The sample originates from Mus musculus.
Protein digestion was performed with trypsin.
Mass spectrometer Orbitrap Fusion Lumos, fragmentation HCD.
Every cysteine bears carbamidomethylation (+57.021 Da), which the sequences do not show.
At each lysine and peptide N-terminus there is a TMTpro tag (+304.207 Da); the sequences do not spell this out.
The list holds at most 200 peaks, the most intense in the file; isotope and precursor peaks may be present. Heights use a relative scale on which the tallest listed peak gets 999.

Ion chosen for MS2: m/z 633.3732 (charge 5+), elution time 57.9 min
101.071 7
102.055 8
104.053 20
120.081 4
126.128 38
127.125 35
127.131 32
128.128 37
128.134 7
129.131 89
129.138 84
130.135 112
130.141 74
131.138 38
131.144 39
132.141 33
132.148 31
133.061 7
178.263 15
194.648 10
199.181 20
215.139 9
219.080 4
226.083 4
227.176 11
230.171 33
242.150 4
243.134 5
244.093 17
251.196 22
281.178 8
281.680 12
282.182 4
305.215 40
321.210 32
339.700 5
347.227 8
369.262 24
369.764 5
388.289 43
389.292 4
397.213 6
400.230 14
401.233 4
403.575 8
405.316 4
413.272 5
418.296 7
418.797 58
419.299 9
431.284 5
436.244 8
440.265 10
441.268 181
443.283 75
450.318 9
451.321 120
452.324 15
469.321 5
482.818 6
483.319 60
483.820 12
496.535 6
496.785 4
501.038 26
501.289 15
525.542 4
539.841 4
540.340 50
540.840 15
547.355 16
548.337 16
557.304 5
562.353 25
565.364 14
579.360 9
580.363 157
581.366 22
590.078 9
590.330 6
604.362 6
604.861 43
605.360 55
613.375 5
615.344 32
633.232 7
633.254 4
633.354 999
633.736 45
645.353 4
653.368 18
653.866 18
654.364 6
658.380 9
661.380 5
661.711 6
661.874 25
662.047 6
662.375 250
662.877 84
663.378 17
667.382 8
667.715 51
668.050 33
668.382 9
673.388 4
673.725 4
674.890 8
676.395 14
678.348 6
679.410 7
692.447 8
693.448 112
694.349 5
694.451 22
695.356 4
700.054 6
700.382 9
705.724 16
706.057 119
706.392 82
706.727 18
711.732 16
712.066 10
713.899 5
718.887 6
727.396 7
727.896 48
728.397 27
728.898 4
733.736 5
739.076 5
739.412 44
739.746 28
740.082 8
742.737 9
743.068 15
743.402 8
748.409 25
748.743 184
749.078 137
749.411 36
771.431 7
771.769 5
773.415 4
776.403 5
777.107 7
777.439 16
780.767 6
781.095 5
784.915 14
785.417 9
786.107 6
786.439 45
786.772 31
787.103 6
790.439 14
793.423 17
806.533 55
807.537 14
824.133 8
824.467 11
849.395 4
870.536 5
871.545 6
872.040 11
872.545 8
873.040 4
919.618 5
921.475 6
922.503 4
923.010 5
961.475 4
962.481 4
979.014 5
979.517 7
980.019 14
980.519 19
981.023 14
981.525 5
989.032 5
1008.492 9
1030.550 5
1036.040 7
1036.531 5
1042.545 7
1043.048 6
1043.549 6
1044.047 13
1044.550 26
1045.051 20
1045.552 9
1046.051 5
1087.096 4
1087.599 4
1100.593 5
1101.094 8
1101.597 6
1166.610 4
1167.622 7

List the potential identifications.
  KVENEDMNKDQILLEK (high)

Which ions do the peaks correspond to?
101.071 = imm Q; 102.055 = imm E; 104.053 = imm M; 126.128 = reporter ion; 127.125 = reporter ion; 127.131 = reporter ion; 128.128 = reporter ion; 128.134 = reporter ion; 129.131 = reporter ion; 129.138 = reporter ion; 130.135 = reporter ion; 130.141 = reporter ion; 131.138 = reporter ion; 131.144 = reporter ion; 132.141 = reporter ion; 132.148 = reporter ion; 199.181 = IL-CO internal; 215.139 = LE-CO internal; 226.083 = EN-H2O internal; 227.176 = IL internal; 242.150 = QI internal; 243.134 = LE internal; 244.093 = EN internal; 281.680 = y2-H2O++; 282.182 = y2-H2O++ isotope; 305.215 = whole tag; 347.227 = y3++; 369.262 = b1++; 369.764 = b1++ isotope; 418.797 = b2++; 419.299 = b2++ isotope; 451.321 = y1; 452.324 = y1 isotope; 483.319 = b3++; 483.820 = b3++ isotope; 540.340 = b4++; 540.840 = b4++ isotope; 547.355 = NK internal; 548.337 = KD internal; 562.353 = y2-H2O; 580.363 = y2; 581.366 = y2 isotope; 604.861 = b5++; 605.360 = b5++ isotope; 653.368 = b6-H2O++; 653.866 = b6-NH3++; 654.364 = b6-NH3++ isotope; 662.375 = b6++; 662.877 = b6++ isotope; 663.378 = b6++ 2nd isotope; 667.715 = b9+++; 668.050 = b9+++ isotope; 668.382 = b9+++ 2nd isotope; 676.395 = KDQ internal; 693.448 = y3; 694.451 = y3 isotope; 706.057 = b10+++; 706.392 = b10+++ isotope; 706.727 = b10+++ 2nd isotope; 718.887 = b7-H2O++; 727.896 = b7++; 728.397 = b7++ isotope; 728.898 = b7++ 2nd isotope; 748.743 = b11+++; 749.078 = b11+++ isotope; 749.411 = b11+++ 2nd isotope; 776.403 = b8-NH3++; 784.915 = b8++; 785.417 = b8++ isotope; 786.439 = b12+++; 786.772 = b12+++ isotope; 787.103 = b12+++ 2nd isotope; 790.439 = NKDQ internal; 793.423 = DMNK internal; 806.533 = y4; 807.537 = y4 isotope; 824.133 = b13+++; 824.467 = b13+++ isotope; 919.618 = y5

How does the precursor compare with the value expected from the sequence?
Calculation gives m/z 633.3695, hence an error of +5.8 ppm.

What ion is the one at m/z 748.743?
What appears at m/z 748.743 is b11+++, namely the first 11 residues (KVENEDMNKDQ), charge 3+.

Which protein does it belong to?
Septin-2 (Septin2, P42208), residues 310 to 325.

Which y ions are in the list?
y1, y2, y3, y4 and y5.